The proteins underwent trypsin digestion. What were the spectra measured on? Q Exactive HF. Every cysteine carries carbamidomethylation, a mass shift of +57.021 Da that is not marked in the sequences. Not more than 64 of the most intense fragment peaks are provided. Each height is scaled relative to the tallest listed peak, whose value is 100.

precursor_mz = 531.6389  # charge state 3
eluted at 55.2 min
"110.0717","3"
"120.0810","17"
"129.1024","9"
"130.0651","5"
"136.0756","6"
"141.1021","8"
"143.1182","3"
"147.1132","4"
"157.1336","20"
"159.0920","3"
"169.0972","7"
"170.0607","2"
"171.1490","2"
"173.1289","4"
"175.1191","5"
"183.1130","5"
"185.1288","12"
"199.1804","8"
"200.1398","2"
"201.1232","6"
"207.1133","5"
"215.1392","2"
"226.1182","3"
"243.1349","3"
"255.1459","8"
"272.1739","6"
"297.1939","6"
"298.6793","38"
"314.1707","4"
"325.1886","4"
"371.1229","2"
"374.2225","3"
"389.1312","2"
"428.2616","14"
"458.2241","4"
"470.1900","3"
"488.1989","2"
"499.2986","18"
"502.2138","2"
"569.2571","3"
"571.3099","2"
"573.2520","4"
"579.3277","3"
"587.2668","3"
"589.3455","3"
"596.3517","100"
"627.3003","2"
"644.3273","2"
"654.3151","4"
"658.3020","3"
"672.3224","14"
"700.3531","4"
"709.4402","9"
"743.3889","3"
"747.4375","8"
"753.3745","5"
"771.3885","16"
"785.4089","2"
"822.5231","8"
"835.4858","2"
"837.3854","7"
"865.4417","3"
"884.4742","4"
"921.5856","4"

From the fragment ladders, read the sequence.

Precursor at m/z 531.6389 and 3+, hence neutral mass 1591.895 Da.

y series, C-terminal end first, starting from the mass of water plus a proton (19.018):
y1 175.1191: +156.1013 = R
y2 272.1739: +97.0548 = P
y? 428.2616: +156.0877 = a gap consistent with R, or G + V
y? 499.2986: +71.0370 = A
y? 596.3517: +97.0531 = P
y? 709.4402: +113.0885 = L/I
y? 822.5231: +113.0829 = L/I
y? 921.5856: +99.0625 = V
Last y -> MH+ (whole peptide): 671.32 = a gap, left open

b ions: N-terminus first, starting mass one proton (1.007):
b2 185.1288: +184.1215 = a gap consistent with A + L/I
b3 314.1707: +129.0419 = E
b5 458.2241: +144.0534 = a gap consistent with G + S
b6 573.2520: +115.0279 = D
b7 672.3224: +99.0704 = V
b8 771.3885: +99.0661 = V
b9 884.4742: +113.0857 = L/I

Result: [184.1215 Da]E[144.0534 Da]DVVLLPA[156.0877 Da]PR, incomplete where a mass is shown. L stands for leucine or isoleucine, which have the same mass.

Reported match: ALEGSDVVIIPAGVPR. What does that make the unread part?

184.1215 Da is AL, whose residues add up to 184.121.
144.0534 Da is GS, whose residues add up to 144.053.
156.0877 Da is GV, whose residues add up to 156.090.
Total: 1591.893 Da calculated, 1591.895 Da from the precursor.

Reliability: 0.99
Annotated peaks: int. PA-CO at 141.1021, a2 at 157.1336, int. PA at 169.0972, y1 at 175.1191, b2 at 185.1288, int. LE-CO at 215.1392, int. PAG at 226.1182, int. LE at 243.1349, y2-NH3 at 255.1459, y2 at 272.1739, y6²⁺ at 298.6793, b3 at 314.1707, int. PAGV at 325.1886, int. EGSD at 389.1312, y4 at 428.2616, b5 at 458.2241, y5 at 499.2986, b6 at 573.2520, y6-NH3 at 579.3277, y6 at 596.3517, a7 at 644.3273, b7-H2O at 654.3151, b7 at 672.3224, y7 at 709.4402, a8 at 743.3889, b8-H2O at 753.3745, b8 at 771.3885, y8 at 822.5231, b9 at 884.4742, y9 at 921.5856